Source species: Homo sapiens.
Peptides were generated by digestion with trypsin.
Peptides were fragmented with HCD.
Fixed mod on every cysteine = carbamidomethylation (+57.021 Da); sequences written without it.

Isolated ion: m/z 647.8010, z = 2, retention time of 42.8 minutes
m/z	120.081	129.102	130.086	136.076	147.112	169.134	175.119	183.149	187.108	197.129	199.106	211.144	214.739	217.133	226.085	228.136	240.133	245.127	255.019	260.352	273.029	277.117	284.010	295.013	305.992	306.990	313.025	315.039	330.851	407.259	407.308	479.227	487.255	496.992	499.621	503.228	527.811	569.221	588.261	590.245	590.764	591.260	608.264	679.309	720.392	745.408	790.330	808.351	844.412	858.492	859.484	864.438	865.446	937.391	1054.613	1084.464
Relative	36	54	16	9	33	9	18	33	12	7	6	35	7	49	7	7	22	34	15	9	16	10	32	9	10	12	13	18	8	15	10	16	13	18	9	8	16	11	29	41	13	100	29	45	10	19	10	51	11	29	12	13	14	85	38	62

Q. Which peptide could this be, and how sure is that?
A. LPFEQ[Deamidated]AESNMK (prob. 0.99)

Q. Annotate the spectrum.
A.
mz,ion
120.081,F immonium
129.102,y1-H2O
130.086,y1-NH3
147.112,y1
183.149,a2
211.144,b2
217.133,internal-PF-CO
245.127,internal-PF
277.117,internal-FE
479.227,y4
487.255,b4
591.260,y10++
608.264,y5
679.309,y6
808.351,y7
937.391,y8
1084.464,y9